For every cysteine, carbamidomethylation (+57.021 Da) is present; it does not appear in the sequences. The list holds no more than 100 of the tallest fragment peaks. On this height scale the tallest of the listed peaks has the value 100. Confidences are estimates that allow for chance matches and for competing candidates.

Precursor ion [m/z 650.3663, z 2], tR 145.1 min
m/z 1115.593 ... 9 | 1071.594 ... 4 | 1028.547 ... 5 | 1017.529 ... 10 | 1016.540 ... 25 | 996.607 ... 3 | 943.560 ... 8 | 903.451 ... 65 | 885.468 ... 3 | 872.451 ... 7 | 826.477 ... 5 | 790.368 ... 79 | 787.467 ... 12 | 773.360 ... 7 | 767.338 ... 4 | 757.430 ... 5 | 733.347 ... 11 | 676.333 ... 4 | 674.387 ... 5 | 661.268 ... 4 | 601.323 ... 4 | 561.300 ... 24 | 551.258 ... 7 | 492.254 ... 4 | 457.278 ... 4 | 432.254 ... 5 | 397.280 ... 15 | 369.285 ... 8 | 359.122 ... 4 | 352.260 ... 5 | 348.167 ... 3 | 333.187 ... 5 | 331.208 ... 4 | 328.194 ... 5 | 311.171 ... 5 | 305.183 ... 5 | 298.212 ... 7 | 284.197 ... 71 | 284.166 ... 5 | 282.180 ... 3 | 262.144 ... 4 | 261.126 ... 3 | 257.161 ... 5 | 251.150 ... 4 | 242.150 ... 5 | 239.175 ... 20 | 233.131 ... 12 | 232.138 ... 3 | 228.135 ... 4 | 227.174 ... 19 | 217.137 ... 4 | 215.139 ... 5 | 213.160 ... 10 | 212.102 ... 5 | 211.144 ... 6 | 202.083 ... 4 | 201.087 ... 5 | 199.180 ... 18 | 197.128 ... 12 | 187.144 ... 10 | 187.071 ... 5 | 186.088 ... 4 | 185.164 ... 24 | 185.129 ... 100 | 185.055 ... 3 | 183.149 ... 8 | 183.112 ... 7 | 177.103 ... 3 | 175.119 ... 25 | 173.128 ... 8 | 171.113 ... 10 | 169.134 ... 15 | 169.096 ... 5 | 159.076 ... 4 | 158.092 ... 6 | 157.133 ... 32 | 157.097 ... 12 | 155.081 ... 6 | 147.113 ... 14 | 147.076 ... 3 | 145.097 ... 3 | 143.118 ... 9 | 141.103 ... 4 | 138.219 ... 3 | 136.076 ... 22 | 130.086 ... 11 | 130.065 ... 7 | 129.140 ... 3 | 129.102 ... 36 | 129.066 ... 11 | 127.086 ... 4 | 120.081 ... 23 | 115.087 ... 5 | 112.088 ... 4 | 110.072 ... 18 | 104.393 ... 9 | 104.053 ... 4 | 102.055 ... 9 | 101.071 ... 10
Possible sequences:
- IAVILGGDEVASR (99%)
Theoretical neutral mass: 1298.7194 Da; Mass error: -1.1 ppm; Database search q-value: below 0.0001; Protein: Histidine--tRNA ligase (hisS, Q7WHN1); Precursor neutral mass: 1298.718 Da; Order not shown by the fragments: I1-A2, A11-S12
Marked peaks: y1 = 175.119; y3 = 333.187; y4 = 432.254; y5 = 561.300; y6 = 676.333; y7 = 733.347; y8 = 790.368; y9 = 903.451; y10 = 1016.540; y11 = 1115.593; b2 = 185.129; b3 = 284.197; b4 = 397.280; y1-NH3 = 158.092; a2 = 157.133; a4 = 369.285; internal-AV-CO = 143.118; internal-AS = 159.076; internal-AV = 171.113; internal-VI-CO = 185.164; internal-IL-CO = 199.180; internal-VI = 213.160; internal-IL = 227.174; internal-LGG = 228.135; internal-GGDE = 359.122; imm E = 102.055; imm R-NH3 = 112.088

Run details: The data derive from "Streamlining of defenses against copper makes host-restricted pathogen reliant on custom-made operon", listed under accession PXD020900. The specimen is from Bordetella bronchiseptica. Experimental condition: material: cells; medium: Stainer-Scholte medium. Digest: trypsin. Acquisition instrument: Q Exactive.